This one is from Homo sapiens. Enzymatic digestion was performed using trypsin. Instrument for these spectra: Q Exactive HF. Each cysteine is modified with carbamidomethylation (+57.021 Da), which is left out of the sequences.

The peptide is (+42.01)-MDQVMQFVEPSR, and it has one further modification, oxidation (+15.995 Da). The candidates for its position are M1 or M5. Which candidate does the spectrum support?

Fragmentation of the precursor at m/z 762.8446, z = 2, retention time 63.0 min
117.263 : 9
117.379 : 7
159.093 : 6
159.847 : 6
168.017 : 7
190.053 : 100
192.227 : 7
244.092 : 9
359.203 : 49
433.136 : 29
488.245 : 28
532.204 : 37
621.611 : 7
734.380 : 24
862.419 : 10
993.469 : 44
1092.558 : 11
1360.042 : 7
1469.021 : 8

(+42.01)-M(+15.99)DQVMQFVEPSR, with M1 as the site. M1 fits b1 at 190.053, b4 at 532.204 and y8 at 993.469; the alternative, M5, fails to.

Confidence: very high
Labelled peaks: [(190.05, "b1"), (359.20, "y3"), (993.47, "y8"), (532.20, "b4"), (433.14, "b3"), (488.25, "y4"), (734.38, "y6"), (1092.56, "y9"), (244.09, "DQ internal")]